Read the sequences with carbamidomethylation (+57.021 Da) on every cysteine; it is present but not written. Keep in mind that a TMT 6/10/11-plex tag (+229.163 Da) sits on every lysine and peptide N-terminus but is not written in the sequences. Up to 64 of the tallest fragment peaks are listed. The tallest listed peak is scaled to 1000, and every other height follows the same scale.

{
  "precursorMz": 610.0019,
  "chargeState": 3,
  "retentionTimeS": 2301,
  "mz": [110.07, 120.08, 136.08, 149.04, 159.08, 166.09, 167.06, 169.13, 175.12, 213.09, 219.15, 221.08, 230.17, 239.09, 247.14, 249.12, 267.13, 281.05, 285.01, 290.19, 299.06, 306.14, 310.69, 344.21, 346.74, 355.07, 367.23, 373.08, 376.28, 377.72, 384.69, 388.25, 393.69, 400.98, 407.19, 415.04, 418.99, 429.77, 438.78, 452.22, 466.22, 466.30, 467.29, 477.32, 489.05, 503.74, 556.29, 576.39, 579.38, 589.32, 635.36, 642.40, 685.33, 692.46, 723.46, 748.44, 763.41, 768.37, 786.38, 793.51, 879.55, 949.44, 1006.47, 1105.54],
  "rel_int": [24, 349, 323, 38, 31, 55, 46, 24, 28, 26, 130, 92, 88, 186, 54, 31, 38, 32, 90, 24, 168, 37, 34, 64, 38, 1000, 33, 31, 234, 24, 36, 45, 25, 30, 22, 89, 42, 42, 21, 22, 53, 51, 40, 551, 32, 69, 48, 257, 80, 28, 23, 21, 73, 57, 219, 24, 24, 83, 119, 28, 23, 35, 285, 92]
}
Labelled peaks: y1 at 376.28, y2 at 477.32, y3 at 576.39, y4 at 723.46, y6 at 879.55, b1 at 344.21, b3 at 556.29, b4 at 685.33, b5 at 786.38, b6 at 949.44, b7 at 1006.47, b8 at 1105.54, b5-18 at 768.37, int. PD at 213.09, int. VF-28 at 219.15, int. VF at 247.14, Imm-F at 120.08, Imm-Y at 136.08, whole tag at 230.17
Best hit: NPDETYGVFVTK
Certainty: 0.99
Modified residues: only the fixed ones
Theoretical neutral mass: 1826.9820 Da
Precursor error: +1.0 ppm
Matched intensity: 50%
Neutral mass: 1826.984 Da
Residues the ladder does not order: P2-D3

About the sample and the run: Source organism: Oceanidesulfovibrio marinus. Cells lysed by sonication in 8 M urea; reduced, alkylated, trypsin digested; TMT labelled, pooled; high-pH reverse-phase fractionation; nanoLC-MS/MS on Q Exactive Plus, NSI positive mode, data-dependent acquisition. Sample details: run type: fraction series; strain: CS1; material: cells. The peptides come from proteins digested with trypsin. Recorded with HCD fragmentation (instrument: Q Exactive Plus).